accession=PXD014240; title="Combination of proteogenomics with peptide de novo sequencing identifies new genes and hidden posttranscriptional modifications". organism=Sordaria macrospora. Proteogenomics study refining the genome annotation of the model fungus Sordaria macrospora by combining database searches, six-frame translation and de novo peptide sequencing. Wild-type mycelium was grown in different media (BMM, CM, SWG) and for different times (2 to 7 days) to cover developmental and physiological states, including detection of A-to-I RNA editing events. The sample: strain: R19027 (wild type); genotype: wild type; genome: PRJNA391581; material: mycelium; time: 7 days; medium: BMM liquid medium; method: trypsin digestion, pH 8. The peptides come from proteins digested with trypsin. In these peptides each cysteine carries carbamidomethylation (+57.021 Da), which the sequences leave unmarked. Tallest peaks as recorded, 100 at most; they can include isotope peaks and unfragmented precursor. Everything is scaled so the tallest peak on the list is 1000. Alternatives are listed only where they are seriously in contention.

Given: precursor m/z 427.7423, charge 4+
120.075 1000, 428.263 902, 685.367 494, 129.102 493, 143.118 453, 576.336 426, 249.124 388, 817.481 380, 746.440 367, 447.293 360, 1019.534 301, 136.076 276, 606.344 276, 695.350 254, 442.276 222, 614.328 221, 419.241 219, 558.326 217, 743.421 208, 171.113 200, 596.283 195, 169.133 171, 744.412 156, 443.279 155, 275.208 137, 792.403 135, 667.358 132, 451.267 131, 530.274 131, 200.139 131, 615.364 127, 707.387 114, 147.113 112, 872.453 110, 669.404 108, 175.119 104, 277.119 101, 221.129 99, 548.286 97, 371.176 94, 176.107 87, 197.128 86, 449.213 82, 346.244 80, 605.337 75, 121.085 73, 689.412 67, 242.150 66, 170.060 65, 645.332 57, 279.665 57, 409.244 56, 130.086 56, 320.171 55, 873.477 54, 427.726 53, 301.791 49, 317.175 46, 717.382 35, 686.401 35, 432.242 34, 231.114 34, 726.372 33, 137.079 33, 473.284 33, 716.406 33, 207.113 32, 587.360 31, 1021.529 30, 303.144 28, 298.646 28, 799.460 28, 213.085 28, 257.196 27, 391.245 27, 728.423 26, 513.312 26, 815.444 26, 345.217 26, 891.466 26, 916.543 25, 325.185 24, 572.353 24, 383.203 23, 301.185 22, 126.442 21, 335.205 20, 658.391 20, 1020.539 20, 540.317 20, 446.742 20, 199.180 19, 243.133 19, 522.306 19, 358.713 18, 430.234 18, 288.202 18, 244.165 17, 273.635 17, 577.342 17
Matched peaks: 147.113 (y1 +K), 275.208 (y2 +K), 346.244 (y3 +A), 447.293 (y4 +T), 576.336 (y5 +E), 689.412 (y6 +I), 345.217 (y6^2+), 746.440 (y7 +G), 817.481 (y8 +A), 409.244 (y8^2+), 916.543 (y9 +V), 358.713 (y13^4+), 277.119 (b2 +FE), 596.283 (b4 +YR), 298.646 (b4^2+), 695.350 (b5 +V), 792.403 (b6 +P), 891.466 (b7 +V), 1019.534 (b9 +AG), 717.382 (b13^2+), 129.102 (y1-H2O), 130.086 (y1-NH3), 257.196 (y2-H2O), 558.326 (y5-H2O), 279.665 (y5-H2O^2+), 728.423 (y7-H2O), 799.460 (y8-H2O), 873.477 (b7-H2O), 249.124 (a2), 667.358 (a5), 301.185 (internal TAK), 325.185 (internal PVAG), 419.241 (internal YRV), 449.213 (internal EYR), 548.286 (internal EYRV), 136.076 (imm Y), 137.079 (imm Y 13C), 577.342 (y5 13C), 1020.539 (b9 13C)
Peptide: FEYRVPVAGIETAKK
Posterior probability: 0.99
Elemental formula: C79H126N20O22 | Theoretical neutral mass: 1706.9356 Da | Precursor mass error: +2.7 ppm | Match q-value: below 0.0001 | Protein's organism: Sordaria macrospora | Precursor neutral mass: 1706.940 Da | Order taken from the database: F1-E2, Y3-R4
Probably mixed in: GLAYYLR [z=2] - 171.113 (b2), 175.119 (y1), 242.150 (b3), 288.202 (y2), 451.267 (y3), 614.328 (y4), 685.367 (y5)